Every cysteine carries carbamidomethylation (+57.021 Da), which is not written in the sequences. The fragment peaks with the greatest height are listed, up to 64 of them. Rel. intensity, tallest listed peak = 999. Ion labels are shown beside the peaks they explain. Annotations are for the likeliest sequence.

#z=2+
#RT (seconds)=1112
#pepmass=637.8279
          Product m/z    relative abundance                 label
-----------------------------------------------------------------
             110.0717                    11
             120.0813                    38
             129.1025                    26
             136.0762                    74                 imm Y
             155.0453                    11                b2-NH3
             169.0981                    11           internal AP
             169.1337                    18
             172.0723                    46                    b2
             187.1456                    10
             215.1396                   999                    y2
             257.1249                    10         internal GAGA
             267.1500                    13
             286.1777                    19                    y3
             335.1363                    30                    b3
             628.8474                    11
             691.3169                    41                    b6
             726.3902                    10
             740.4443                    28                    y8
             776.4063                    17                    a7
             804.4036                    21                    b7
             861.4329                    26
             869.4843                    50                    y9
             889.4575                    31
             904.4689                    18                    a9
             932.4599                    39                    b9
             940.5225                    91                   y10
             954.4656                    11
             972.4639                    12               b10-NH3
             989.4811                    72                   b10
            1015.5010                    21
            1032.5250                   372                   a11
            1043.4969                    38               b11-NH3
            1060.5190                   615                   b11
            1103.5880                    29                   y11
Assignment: GNYAERIGAGAPV
Reliability: 99%
Elemental formula: C55H87N17O18
Theoretical neutral mass: 1273.6415 Da
Precursor error: -0.2 ppm
Matched intensity: 92%
Bond coverage: 9 of 12
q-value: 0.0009
Organism: Homo sapiens
Measured neutral mass: 1273.641 Da
Cleavage: one end was not made by the enzyme

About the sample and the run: Organism(s): Homo sapiens. The sample: material: sperm; extract: acid-extracted protamines, gel bands of protamine 1 and 2. The digesting enzyme was trypsin. Measured on Orbitrap Fusion Lumos.